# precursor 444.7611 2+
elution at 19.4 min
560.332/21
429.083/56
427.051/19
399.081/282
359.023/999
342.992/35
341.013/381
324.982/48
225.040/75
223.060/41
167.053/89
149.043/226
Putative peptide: AGSLVQSVK
Est. probability: 0.60
Also possible: something unlisted (confidence 0.40)
Precursor neutral mass: 887.508 Da
Interpreted peaks: 560.332 y(5)

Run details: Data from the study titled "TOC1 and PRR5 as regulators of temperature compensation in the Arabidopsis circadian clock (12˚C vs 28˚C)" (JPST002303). The sample was sourced from Arabidopsis thaliana. Protein digestion was performed with trypsin. The instrument in this experiment was Orbitrap Exploris 480; ions were fragmented by HCD.